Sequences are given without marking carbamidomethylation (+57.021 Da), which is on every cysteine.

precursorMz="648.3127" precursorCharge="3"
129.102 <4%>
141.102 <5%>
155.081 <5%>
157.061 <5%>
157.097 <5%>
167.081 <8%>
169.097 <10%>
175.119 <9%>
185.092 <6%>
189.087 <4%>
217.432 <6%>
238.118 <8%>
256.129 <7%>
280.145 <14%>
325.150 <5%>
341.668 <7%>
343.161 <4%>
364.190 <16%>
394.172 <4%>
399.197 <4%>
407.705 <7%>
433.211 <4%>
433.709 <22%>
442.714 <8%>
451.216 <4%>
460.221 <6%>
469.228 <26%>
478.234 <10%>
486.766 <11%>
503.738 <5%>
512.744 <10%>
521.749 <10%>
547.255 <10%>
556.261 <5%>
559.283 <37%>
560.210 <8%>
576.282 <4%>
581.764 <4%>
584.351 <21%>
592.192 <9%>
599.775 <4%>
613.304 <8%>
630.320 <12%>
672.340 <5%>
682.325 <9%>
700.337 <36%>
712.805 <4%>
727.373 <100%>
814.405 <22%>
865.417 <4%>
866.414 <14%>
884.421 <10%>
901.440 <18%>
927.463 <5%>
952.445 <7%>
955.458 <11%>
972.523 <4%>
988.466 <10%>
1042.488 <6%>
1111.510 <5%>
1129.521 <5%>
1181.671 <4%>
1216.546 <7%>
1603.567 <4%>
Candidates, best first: {"RPGAGSSSPSASSSPAPTGER": 0.99}
Formula: C77H127N27O32 | Calculated monoisotopic mass: 1941.9140 Da | Mass error: +1.1 ppm | Matched intensity: 79% | Bonds covered: 11 of 20 | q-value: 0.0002 | Observed mass: 1941.916 Da | Order not fixed by the main ion series: R1-S7, P17-E20
Fragment assignments:
m/z 141.102: int PA-28
m/z 155.081: int PG
m/z 157.097: int SP-28
m/z 167.081: int SP-18
m/z 169.097: int PA
m/z 175.119: y1
m/z 185.092: int SP
m/z 238.118: int PSA-18
m/z 256.129: int PSA
m/z 280.145: y5(2+)
m/z 341.668: b8-18(2+)
m/z 343.161: int SPSA
m/z 364.190: y7(2+)
m/z 399.197: b9(2+)
m/z 407.705: y8(2+)
m/z 433.709: b10-18(2+)
m/z 442.714: b10(2+)
m/z 469.228: b11-18(2+)
m/z 478.234: b11(2+)
m/z 512.744: b12-18(2+)
m/z 521.749: b12(2+)
m/z 556.261: b13-18(2+)
m/z 559.283: y5
m/z 599.775: b14-18(2+)
m/z 613.304: b7
m/z 630.320: y6
m/z 672.340: a8
m/z 682.325: b8-18
m/z 700.337: b8
m/z 727.373: y7
m/z 814.405: y8
m/z 866.414: b10-18
m/z 884.421: b10
m/z 901.440: y9
m/z 927.463: a11
m/z 955.458: b11
m/z 988.466: y10
m/z 1042.488: b12
m/z 1111.510: b13-18
m/z 1129.521: b13
m/z 1216.546: b14

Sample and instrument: organism=Phaffia rhodozyma. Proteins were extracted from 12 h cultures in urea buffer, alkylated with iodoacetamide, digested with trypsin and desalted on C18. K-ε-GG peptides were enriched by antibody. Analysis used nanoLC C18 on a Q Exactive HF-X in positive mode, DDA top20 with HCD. The sample: strain: CBS 6938; genotype: wild type; material: cells; time: 12 h culture; extract: K-ε-GG ubiquitin remnant peptide enrichment. enzyme=trypsin. MS instrument: Q Exactive HF-X | fragmentation: HCD.